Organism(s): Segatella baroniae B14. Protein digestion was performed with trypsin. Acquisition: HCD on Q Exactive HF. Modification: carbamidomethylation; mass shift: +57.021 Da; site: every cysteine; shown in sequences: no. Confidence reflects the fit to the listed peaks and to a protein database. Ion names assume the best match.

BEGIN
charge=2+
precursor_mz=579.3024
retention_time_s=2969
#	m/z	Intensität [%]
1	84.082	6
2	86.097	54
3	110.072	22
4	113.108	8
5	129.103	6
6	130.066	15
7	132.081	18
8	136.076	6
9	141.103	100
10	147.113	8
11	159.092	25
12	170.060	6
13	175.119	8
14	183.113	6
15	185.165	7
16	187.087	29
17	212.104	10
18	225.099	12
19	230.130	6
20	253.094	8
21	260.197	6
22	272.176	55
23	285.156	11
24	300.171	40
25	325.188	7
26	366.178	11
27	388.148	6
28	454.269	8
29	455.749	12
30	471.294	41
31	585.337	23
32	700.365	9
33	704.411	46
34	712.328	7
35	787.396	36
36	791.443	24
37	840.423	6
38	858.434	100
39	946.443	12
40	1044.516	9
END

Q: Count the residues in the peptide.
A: It contains 10 residues.

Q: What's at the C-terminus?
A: Lysine, i.e. K.

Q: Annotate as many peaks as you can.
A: 147.113 = y1 +K, 260.197 = y2 +L, 471.294 = y4 +PN, 585.337 = y5 +N, 700.365 = y6 +D, 787.396 = y7 +S, 858.434 = y8 +A, 1044.516 = y9 +W, 300.171 = b2 +LW, 129.103 = y1-H2O, 454.269 = y4-NH3, 840.423 = y8-H2O, 272.176 = a2, 212.104 = int(NP), 325.188 = int(PNL), 388.148 = int(ASDN), 84.082 = K-NH3 immonium, 86.097 = L/I immonium, 159.092 = W immonium

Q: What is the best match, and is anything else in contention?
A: LWASDNPNLK
Probability correct: 0.99

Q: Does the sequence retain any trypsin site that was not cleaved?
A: Zero.

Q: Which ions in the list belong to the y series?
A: y1, y2, y4, y5, y6, y7, y8 and y9.

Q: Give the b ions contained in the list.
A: b2.